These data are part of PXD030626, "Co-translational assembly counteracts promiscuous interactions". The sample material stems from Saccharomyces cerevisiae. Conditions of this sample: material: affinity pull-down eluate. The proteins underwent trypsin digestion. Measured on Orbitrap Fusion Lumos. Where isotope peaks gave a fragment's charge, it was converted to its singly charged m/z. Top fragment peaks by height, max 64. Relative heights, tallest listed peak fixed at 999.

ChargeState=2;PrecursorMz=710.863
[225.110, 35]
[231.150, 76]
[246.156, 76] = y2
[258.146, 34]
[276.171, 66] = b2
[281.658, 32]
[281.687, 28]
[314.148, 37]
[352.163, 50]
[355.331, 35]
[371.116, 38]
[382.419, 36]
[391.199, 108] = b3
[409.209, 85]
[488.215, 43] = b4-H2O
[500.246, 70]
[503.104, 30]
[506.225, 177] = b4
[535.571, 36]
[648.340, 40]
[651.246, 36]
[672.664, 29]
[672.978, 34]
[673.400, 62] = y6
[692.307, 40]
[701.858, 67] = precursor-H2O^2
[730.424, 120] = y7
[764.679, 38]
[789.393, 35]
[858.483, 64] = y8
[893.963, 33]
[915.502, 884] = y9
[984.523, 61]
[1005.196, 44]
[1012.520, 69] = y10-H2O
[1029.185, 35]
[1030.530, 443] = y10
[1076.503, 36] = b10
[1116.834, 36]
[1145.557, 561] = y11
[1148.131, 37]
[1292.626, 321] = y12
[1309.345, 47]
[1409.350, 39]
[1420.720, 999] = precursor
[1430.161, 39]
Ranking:
- KFDN[+0.9840]GQGTQVVAR 99%
PTMs: deamidation on N4
Chemical formula: C60H97N19O21
Source protein: Cell division control protein 12 (CDC12, P32468)
Position in protein: 251-263